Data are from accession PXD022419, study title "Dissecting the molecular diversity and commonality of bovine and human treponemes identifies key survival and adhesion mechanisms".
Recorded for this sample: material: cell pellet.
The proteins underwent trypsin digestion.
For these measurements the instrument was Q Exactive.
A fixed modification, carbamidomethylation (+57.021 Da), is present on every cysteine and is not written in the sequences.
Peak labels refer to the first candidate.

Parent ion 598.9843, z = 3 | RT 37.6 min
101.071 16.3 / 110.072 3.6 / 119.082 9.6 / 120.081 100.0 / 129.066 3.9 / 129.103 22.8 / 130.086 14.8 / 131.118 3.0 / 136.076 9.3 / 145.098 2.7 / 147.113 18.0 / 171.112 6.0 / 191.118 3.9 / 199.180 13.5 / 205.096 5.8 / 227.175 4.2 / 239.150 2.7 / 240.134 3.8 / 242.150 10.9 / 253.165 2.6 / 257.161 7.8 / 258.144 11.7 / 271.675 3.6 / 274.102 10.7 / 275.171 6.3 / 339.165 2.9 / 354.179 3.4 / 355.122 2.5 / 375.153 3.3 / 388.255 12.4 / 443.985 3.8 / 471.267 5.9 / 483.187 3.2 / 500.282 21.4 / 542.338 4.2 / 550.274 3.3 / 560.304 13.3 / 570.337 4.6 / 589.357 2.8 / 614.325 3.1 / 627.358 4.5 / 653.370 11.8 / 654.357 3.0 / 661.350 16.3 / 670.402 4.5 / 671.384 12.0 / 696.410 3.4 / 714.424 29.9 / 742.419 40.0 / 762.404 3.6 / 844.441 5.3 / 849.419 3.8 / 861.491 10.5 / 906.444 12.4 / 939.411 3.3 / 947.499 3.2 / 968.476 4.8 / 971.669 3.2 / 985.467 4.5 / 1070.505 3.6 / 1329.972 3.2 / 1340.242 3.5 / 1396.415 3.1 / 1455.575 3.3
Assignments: 147.113 = y1; 275.171 = y2; 388.255 = y3; 560.304 = y5; 661.350 = y6; 762.404 = y7; 906.444 = y9; 471.267 = b4; 570.337 = b5; 671.384 = b6; 742.419 = b7; 129.103 = y1-H2O; 130.086 = y1-NH3; 257.161 = y2-H2O; 258.144 = y2-NH3; 253.165 = b2-NH3; 653.370 = b6-H2O; 654.357 = b6-NH3; 542.338 = a5; 714.424 = a7; 205.096 = int(FG); 242.150 = int(LQ); 274.102 = int(TGD); 375.153 = int(TTGD); 101.071 = Q immonium; 120.081 = F immonium
What it could be:
1. IRNSVTAFGSTTGDLQK (confidence 99%)
Calculated monoisotopic mass: 1793.9272 Da
Share of listed intensity explained: 69%
Source protein: HAMP domain-containing protein (FUT82_10275, A0AAE6IU31)
Position in protein: 369-385
Precursor neutral mass: 1793.931 Da